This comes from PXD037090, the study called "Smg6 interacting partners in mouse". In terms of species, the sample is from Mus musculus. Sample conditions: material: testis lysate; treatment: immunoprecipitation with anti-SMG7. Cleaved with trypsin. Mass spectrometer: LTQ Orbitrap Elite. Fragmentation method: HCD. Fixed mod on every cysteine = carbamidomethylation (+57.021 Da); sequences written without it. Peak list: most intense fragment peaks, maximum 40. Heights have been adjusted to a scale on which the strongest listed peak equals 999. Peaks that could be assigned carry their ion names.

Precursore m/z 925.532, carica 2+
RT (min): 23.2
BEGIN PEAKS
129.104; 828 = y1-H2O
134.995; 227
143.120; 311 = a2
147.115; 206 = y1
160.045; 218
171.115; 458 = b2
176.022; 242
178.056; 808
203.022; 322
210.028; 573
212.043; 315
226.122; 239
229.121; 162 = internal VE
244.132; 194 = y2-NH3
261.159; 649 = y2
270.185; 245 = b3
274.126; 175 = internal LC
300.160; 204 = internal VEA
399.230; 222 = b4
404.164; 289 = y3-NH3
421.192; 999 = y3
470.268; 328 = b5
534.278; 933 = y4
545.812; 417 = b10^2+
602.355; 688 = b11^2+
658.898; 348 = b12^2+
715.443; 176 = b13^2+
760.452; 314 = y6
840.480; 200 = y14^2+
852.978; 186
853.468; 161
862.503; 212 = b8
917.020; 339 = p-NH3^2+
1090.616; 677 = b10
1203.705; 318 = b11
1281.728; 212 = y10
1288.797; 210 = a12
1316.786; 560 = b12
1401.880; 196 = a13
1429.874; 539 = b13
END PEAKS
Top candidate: AVVEAVHRLDLILCNK
Confidence: fairly confident
Alternative assignments: none found
PTMs: only the fixed ones; Chemical formula: C81H140N24O23S; Calculated monoisotopic mass: 1849.0244 Da; Backbone bonds with an ion: 12 of 15; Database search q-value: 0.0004; Observed mass: 1849.049 Da; Order not shown by the fragments: A1-V2, H7-R8, L9-D10